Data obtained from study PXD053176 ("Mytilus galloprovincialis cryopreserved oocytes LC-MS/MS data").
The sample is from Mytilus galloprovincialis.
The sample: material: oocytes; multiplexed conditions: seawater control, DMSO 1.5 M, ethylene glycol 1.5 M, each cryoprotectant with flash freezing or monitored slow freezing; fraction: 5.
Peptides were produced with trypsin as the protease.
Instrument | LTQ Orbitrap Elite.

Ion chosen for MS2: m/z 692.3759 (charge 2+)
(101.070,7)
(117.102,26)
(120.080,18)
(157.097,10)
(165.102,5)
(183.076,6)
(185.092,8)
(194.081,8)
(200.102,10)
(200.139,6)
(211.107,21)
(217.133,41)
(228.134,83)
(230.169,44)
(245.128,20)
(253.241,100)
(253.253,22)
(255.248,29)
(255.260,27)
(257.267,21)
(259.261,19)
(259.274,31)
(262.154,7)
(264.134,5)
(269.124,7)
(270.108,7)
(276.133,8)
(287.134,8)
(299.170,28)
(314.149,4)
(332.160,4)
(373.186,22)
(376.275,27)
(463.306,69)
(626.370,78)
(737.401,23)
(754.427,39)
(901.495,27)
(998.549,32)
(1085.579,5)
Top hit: VQASPFQYSK(+229.16)
P(correct): 99%
Calculated mass: 1382.7397 Da | Matched intensity: 67% | Bonds covered: 8 of 9 | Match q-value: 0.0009 | From protein: Vitellogenin (MGAL_10B083961, A0A8B6F3S5) | Protein positions: 2388-2397 | Protein's organism: Mytilus galloprovincialis
Ion assignments:
mz,ion
376.28,y1
463.31,y2
626.37,y3
754.43,y4
901.50,y5
998.55,y6
1085.58,y7
228.13,b2
299.17,b3
737.40,y4-NH3
211.11,b2-NH3
200.14,a2
157.10,internal SP-CO
185.09,internal SP
200.10,internal QA
217.13,internal PF-CO
245.13,internal PF
269.12,internal QAS-H2O
276.13,internal FQ
287.13,internal QAS
314.15,internal SPF-H2O
332.16,internal SPF
373.19,internal PFQ
101.07,immonium Q
120.08,immonium F
230.17,tag ion